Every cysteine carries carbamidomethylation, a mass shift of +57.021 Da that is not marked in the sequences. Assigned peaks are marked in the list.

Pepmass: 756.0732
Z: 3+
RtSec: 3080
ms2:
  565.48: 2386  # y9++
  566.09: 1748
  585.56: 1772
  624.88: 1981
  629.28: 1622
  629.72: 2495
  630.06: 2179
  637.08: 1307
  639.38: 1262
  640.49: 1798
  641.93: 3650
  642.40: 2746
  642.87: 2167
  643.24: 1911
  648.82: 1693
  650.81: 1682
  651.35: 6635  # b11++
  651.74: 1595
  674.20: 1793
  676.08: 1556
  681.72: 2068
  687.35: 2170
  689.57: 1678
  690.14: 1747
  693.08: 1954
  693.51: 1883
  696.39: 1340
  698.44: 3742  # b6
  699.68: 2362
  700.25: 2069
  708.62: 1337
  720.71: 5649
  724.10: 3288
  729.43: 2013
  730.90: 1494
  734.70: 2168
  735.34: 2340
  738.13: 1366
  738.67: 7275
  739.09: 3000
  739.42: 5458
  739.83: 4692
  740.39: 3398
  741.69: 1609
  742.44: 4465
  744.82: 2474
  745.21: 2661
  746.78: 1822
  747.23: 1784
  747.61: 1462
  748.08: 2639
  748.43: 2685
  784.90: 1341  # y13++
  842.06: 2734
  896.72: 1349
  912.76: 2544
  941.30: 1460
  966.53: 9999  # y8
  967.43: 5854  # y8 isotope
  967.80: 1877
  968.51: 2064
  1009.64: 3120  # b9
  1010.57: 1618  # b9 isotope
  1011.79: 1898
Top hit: TIRVDIPVDKYPNYNFVGR [high]
Share of listed intensity explained: 21% | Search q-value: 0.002 | Neutral mass: 2265.198 Da | Order not fixed by the main ion series: T1-I6, P7-D9, P12-R19

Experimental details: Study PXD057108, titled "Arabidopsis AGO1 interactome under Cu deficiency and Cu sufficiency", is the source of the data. Sample: Arabidopsis thaliana. Sample conditions: strain: Col-0; material: seedlings; time: 12 days growth; extract: Strep-Tactin affinity purification of TST-AGO1 complexes. The proteins had been digested by trypsin. The spectra come from Orbitrap Fusion, and fragmentation was by CID. Fragment tolerance: 0.5 m/z.